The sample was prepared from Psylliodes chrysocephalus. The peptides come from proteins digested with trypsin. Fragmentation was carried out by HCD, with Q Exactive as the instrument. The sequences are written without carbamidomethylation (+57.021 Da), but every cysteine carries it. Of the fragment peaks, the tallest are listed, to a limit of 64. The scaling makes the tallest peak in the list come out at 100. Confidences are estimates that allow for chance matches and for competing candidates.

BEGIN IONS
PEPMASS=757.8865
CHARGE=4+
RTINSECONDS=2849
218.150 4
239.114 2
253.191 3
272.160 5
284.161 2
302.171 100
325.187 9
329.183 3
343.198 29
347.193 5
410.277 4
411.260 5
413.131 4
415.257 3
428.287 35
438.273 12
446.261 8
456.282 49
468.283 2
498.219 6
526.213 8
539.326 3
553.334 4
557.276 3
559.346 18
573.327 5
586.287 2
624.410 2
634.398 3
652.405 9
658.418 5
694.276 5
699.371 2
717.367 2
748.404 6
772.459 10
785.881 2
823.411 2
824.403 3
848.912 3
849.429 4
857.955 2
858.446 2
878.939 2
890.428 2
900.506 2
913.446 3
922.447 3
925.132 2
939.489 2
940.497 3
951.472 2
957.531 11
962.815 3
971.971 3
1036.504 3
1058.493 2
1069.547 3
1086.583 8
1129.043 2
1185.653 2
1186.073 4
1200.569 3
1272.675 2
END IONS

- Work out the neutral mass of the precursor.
  3027.517 Da, calculated as (m/z − 1.00728) × 4.

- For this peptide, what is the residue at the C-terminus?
  Residue: lysine (K).

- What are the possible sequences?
  1. AALSDQIKDEEKNQWSVEGQNVLVEAK - high

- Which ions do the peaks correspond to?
  343.198 b4, 559.346 y5, 957.531 y9, 772.459 y7, 325.187 b4-H2O, 446.261 y4, 1086.583 y10, 347.193 y3, 658.418 y6, 272.160 internal-ALS, 218.150 y2, 1186.073 b21 2+, 962.815 y25 3+, 329.183 y3-H2O, 922.447 b16 2+, 1036.504 b18 2+, 913.446 b16-H2O 2+, 940.497 y9-NH3, 1069.547 y10-NH3, 971.971 b17 2+, 1200.569 b11, 699.371 b7, 785.881 b14 2+, 1129.043 b20 2+, 878.939 b15 2+, 925.132 y24 3+, 1272.675 y12, 900.506 y8, 586.287 b6, 1185.653 y11

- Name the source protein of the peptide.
  ATP synthase subunit b (PSYICH_LOCUS5346, A0A9P0CQM4), residues 146 to 172.

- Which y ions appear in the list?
  y2, y3, y4, y5, y6, y7, y8, y9, y10, y11, y12, y24 and y25.